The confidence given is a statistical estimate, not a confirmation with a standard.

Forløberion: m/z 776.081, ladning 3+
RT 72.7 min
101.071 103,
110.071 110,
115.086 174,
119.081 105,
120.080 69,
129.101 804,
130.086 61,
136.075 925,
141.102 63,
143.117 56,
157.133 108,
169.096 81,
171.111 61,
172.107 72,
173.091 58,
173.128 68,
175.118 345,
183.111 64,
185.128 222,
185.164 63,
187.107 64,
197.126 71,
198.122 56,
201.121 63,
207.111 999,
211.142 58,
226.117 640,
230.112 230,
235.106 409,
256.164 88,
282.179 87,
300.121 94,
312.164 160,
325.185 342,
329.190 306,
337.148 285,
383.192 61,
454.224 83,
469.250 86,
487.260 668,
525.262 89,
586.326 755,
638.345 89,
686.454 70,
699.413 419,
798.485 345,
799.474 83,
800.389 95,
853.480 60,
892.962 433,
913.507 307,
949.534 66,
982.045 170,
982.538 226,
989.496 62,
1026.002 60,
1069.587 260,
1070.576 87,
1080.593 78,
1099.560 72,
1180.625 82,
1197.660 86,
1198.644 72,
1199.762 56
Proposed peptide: AYEPQVEALKQGVDVIVGTPGR
Probability correct: 0.99
Other candidates: -
Matched intensity: 66%
Observed mass: 2325.221 Da
Order not shown by the fragments: A1-Y2, P4-K10, G12-V13, G18-T19, P20-G21
Ion assignments:
101.071 103 [imm(Q)],
110.071 110 [?],
115.086 174 [?],
119.081 105 [?],
120.080 69 [?],
129.101 804 [?],
130.086 61 [?],
136.075 925 [imm(Y)],
141.102 63 [?],
143.117 56 [?],
157.133 108 [internal AL-28],
169.096 81 [?],
171.111 61 [?],
172.107 72 [?],
173.091 58 [?],
173.128 68 [?],
175.118 345 [y1],
183.111 64 [?],
185.128 222 [internal AL],
185.164 63 [?],
187.107 64 [?],
197.126 71 [?],
198.122 56 [internal PQ-28],
201.121 63 [?],
207.111 999 [a2],
211.142 58 [?],
226.117 640 [internal PQ],
230.112 230 [?],
235.106 409 [b2],
256.164 88 [?],
282.179 87 [?],
300.121 94 [?],
312.164 160 [y3-17],
325.185 342 [internal PQV],
329.190 306 [y3],
337.148 285 [?],
383.192 61 [?],
454.224 83 [internal EPQV],
469.250 86 [y5-18],
487.260 668 [y5],
525.262 89 [internal PQVEA],
586.326 755 [y6],
638.345 89 [internal PQVEAL],
686.454 70 [?],
699.413 419 [y7],
798.485 345 [y8],
799.474 83 [?],
800.389 95 [?],
853.480 60 [?],
892.962 433 [?],
913.507 307 [y9],
949.534 66 [?],
982.045 170 [y19(2+)],
982.538 226 [y19(2+) 13C],
989.496 62 [?],
1026.002 60 [?],
1069.587 260 [y11],
1070.576 87 [?],
1080.593 78 [?],
1099.560 72 [?],
1180.625 82 [y12-17],
1197.660 86 [y12],
1198.644 72 [?],
1199.762 56 [?]

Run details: The sample was sourced from Streptomyces coelicolor A3(2). The study tests whether the antibiotic-responsive transcription factor WblC (WhiB7) changes the protein composition of ribosomes during tetracycline stress in Streptomyces coelicolor. 70S ribosome fractions from untreated wild type, tetracycline-treated wild type and tetracycline-treated ΔwblC cells were compared by label-free quantitative proteomics. Experimental condition: strain: A3(2); material: 70S ribosome fraction; genotype: wild type; treatment: untreated. For digestion, trypsin was used. The instrument was Q Exactive, and the fragmentation method was HCD.